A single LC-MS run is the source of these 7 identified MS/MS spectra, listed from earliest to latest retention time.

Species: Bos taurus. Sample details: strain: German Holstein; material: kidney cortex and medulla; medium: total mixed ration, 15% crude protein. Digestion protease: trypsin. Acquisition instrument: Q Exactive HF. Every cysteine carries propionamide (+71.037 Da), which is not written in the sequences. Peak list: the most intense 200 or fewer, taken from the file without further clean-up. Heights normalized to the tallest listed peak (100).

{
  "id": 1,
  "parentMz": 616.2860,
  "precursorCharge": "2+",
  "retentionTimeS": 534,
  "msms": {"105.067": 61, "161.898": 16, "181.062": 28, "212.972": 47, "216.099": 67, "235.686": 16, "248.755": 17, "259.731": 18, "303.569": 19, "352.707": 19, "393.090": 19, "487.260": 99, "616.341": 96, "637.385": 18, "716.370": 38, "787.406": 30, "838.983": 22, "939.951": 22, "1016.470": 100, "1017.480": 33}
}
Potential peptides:
* SQGGDATQPQSR: very likely
Calculated mass: 1230.5589 Da | Precursor error: -1.2 ppm | Source protein: E3 ubiquitin-protein ligase TRIM56 (TRIM56, E1BD59)
Fragment assignments: y4 487.26; y6 716.37; y7 787.41; y10 1016.47; b2 216.10; y10 M+1 1017.48

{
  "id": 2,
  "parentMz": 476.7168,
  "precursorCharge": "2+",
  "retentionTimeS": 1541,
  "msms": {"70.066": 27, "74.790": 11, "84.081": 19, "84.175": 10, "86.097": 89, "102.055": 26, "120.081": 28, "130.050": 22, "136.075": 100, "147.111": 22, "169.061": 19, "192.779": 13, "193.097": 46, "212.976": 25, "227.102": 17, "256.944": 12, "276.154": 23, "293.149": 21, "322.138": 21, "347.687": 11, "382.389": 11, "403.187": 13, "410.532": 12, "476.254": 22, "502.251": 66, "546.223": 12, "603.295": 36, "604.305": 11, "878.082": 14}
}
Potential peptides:
* [+42.0106]-SGYTPEEK: near certain
Calculated mass: 951.4185 Da | Precursor error: +0.5 ppm | Source protein: NADH dehydrogenase [ubiquinone] 1 beta subcomplex subunit 6 (NDUFB6, Q02367)
Fragment assignments: y1 147.11; y2 276.15; y4 502.25; y5 603.30; b1 130.05; y5-H2O++ 293.15; y7-H2O++ 403.19; b2-H2O 169.06; a1 102.06; a3 322.14; int(PE) 227.10; Imm-P 70.07; Imm-K-NH3 84.08; Imm-Y 136.08

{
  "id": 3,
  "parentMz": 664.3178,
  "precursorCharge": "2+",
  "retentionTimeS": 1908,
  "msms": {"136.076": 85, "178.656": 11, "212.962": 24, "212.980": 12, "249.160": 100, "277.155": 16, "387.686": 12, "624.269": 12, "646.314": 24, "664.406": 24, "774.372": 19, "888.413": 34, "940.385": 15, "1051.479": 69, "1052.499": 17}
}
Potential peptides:
* YIYNQEENVR: very likely
Calculated mass: 1326.6204 Da | Precursor error: +0.5 ppm | Source protein: BoLa class II histocompatibility antigen, DQB*0101 beta chain (BoLA-DQB, Q9TVC8)
Fragment assignments: y5 646.31; y6 774.37; y6++ 387.69; y7 888.41; y8 1051.48; b2 277.16; a2 249.16; Imm-Y 136.08

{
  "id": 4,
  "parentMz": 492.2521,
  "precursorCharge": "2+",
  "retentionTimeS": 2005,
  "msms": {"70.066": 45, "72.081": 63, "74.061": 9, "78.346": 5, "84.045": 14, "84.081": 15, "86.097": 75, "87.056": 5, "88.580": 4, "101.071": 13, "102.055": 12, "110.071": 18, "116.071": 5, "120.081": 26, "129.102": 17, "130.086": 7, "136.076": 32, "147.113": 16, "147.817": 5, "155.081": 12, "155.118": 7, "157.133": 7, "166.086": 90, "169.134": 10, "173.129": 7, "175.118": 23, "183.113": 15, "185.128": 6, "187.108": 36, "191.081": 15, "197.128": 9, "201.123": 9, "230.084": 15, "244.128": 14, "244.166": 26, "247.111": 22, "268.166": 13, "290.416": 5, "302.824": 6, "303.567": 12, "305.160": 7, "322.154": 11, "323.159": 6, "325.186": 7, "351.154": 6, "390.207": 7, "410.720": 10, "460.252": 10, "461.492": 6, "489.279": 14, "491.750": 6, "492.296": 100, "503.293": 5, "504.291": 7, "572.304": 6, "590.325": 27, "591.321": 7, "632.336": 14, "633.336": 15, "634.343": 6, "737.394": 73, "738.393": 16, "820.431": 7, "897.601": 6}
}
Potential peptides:
* VM[+15.9949]FTVQSR: near certain
Calculated mass: 982.4906 Da | Precursor error: -1.0 ppm
Fragment assignments: y1 175.12; y3 390.21; y4 489.28; y5 590.33; y6 737.39; b2 247.11; y7-CH4SO 820.43; b2-CH4SO 183.11; precursor-CH4SO++ 460.25; Imm-V 72.08; Imm-T 74.06; Imm-Q-NH3 84.05; Imm-Q 101.07; Imm-F 120.08; y6 M+1 738.39

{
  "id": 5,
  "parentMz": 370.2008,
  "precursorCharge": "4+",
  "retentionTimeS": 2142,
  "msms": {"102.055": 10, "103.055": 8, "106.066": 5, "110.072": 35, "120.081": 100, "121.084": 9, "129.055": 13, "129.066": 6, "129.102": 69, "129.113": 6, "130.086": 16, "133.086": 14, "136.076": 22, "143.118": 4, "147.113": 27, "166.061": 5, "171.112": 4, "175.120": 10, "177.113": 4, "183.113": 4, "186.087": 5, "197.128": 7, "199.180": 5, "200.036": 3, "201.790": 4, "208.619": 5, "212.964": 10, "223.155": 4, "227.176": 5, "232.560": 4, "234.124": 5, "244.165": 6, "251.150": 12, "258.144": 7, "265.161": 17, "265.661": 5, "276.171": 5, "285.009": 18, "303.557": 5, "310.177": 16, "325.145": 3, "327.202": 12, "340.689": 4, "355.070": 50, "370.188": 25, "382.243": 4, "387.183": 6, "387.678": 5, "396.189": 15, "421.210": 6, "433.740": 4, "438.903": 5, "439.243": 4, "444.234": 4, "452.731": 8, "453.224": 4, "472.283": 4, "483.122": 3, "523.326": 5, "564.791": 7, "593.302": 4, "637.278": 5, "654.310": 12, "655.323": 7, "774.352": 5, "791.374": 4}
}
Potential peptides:
* FKGQILHSQEYK: near certain
Calculated mass: 1476.7725 Da | Precursor error: +1.1 ppm | Source protein: Flavin-containing monooxygenase (FMO4, G5E5J8)
Fragment assignments: y1 147.11; y2 310.18; y5 654.31; y6 791.37; y6++ 396.19; y7++ 452.73; b2 276.17; y1-H2O 129.10; y1-NH3 130.09; y3-H2O 421.21; y6-H2O++ 387.18; y6-NH3++ 387.68; y9-NH3++ 564.79; y10-NH3++ 593.30; int(GQ) 186.09; int(IL-CO) 199.18; int(LH-CO) 223.16; int(IL) 227.18; int(LH) 251.15; Imm-E 102.06; Imm-H 110.07; Imm-F 120.08; Imm-Y 136.08; Imm-F M+1 121.08

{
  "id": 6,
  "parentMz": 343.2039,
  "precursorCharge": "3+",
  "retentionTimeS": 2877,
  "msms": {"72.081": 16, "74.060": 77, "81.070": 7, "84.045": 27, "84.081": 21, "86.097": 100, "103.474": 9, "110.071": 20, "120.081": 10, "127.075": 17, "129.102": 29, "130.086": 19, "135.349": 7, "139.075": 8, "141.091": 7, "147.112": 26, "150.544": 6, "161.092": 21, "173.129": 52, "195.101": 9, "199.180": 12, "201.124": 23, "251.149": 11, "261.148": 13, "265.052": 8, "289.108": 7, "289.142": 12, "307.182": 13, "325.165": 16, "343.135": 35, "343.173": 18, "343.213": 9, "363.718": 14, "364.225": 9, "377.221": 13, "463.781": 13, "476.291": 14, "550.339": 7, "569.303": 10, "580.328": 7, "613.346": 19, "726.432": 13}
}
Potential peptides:
* TSILHVMVK: near certain
Calculated mass: 1026.5896 Da | Precursor error: +0.3 ppm | Source protein: Pyruvate dehydrogenase phosphatase regulatory subunit, mitochondrial (PDPR, O46504)
Fragment assignments: y1 147.11; y1++ 74.06; y3 377.22; y4 476.29; y5 613.35; y5++ 307.18; y6 726.43; y6++ 363.72; y8++ 463.78; y1-H2O 129.10; y1-NH3 130.09; a2 161.09; int(SI-CO) 173.13; int(SI) 201.12; int(LH) 251.15; Imm-V 72.08; Imm-K-NH3 84.08; Imm-L/I 86.10; Imm-H 110.07

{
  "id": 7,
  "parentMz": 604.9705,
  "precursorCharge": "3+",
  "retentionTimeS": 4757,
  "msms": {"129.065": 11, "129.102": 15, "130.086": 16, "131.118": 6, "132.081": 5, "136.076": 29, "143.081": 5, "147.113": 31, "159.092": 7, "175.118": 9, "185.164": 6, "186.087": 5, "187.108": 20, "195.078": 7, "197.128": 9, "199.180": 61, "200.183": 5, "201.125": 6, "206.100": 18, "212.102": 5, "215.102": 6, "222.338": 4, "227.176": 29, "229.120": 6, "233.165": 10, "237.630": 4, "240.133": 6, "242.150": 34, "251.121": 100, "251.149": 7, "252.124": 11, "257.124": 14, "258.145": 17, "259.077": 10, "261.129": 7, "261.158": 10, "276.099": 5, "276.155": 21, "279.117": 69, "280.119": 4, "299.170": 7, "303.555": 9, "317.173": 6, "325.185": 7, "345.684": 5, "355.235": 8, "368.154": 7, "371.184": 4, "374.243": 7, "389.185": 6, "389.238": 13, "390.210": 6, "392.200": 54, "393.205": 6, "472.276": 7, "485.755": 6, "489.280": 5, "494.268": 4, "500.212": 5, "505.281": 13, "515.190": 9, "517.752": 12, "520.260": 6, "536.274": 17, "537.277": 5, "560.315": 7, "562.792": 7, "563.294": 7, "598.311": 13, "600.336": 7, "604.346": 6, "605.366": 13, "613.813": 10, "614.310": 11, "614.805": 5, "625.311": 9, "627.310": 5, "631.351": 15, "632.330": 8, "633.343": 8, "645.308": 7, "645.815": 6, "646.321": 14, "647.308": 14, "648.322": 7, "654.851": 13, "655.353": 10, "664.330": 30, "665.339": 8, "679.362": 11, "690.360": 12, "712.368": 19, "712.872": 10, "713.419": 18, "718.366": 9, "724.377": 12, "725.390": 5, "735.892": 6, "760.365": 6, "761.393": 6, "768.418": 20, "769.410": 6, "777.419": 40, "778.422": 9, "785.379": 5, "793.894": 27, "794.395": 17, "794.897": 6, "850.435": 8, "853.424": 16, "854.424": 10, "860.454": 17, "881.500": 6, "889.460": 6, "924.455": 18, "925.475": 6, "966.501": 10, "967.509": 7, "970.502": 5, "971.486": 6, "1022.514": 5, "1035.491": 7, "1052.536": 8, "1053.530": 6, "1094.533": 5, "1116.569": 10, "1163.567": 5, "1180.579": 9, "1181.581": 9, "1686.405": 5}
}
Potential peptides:
* MFLLQGAQM[+15.9949]LQM[+15.9949]LEK: near certain
Calculated mass: 1811.8984 Da | Precursor error: -4.8 ppm
Fragment assignments: y1 147.11; y2 276.16; y3 389.24; y4 536.27; y5 664.33; y6 777.42; y7 924.46; y10 1180.58; b2 279.12; b3 392.20; b4 505.28; b5 633.34; b6 690.36; b7 761.39; b8 889.46; y1-H2O 129.10; y1-NH3 130.09; y2-H2O 258.15; y4-CH4SO 472.28; y5-CH4SO 600.34; y5-H2O 646.32; y5-NH3 647.31; y6-CH4SO 713.42; y7-CH4SO 860.45; y8-NH3 1035.49; y8-H2O++ 517.75; y10-CH4SO 1116.57; a2 251.12; int(QGA) 257.12; int(LQG) 299.17; int(LLQ) 355.24; int(FLL) 374.24; int(QM[+15.9949]L) 389.19; a2 M+1 252.12; b2 M+1 280.12; b3 M+1 393.21; y4 M+1 537.28; y5 M+1 665.34; y6 M+1 778.42; y10 M+1 1181.58
Probable second peptide in the scan: LLYDLADQLHAAVGASR [z=3] - y1 175.12; b2 227.18; y4 390.21; y5 489.28; y6 560.32; y7 631.35; y9 881.50